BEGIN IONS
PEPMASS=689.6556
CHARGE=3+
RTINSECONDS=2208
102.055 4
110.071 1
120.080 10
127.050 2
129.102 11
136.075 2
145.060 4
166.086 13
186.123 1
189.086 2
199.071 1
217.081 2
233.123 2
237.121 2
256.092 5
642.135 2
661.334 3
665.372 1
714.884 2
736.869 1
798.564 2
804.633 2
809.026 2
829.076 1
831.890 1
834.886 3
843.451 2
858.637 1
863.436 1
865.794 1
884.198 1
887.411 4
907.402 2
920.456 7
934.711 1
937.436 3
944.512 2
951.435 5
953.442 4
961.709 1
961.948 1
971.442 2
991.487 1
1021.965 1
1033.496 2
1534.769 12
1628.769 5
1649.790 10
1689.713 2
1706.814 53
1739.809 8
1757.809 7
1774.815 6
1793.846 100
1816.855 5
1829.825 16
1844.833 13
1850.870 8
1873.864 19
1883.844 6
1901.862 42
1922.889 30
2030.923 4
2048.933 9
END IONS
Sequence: GSESGDNVRSSAGAVRDAGGAF (confidence 99%)
Mods: none
Chemical formula: C82H131N29O34
Precursor mass error: +1.8 ppm
Matched intensity: 72%
Cleavages seen: 12 of 21
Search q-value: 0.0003
Annotation: 1793.846 = y19, 1706.814 = y18, 1901.862 = b21, 1922.889 = y20, 1873.864 = a21, 166.086 = y1, 1534.769 = y16, 120.080 = imm F, 1649.790 = y17, 920.456 = y10, 1883.844 = b21-18, 951.435 = b21^2+, 256.092 = b3-18, 953.442 = y20-17^2+, 145.060 = b2, 102.055 = imm E, 887.411 = b19^2+, 661.334 = y14^2+, 127.050 = b2-18, 217.081 = internal SE, 907.402 = b20-17^2+, 189.086 = internal SE-28, 237.121 = y2, 961.948 = y20^2+, 863.436 = y9, 991.487 = y11, 199.071 = internal SE-18

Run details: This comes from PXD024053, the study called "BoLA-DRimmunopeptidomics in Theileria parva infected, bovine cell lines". Sample: Bos taurus. The peptides were not produced by a protease digestion step.